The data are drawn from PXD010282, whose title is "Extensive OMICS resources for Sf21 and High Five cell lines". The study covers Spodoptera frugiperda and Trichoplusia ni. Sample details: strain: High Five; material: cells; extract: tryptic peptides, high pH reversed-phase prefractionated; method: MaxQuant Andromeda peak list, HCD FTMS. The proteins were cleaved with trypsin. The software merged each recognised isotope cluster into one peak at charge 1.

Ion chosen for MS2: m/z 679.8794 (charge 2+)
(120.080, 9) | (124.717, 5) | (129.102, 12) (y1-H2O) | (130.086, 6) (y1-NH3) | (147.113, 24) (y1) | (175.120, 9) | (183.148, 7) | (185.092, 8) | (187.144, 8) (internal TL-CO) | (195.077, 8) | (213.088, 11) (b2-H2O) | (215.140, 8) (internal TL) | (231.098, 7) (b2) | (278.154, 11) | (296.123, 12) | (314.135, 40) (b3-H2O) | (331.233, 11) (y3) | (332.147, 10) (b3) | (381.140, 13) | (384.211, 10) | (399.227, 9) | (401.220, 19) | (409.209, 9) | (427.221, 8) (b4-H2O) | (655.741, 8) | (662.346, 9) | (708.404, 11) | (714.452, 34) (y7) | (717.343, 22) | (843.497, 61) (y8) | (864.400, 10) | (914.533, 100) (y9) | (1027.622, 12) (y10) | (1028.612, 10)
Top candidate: ETTLAEAQALAIK
Conf.: 0.99
Calculated monoisotopic mass: 1357.7453 Da; Intensity explained: 64%; Bond coverage: 7 of 12; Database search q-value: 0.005; Measured neutral mass: 1357.744 Da; Cleavage: one end was not made by the enzyme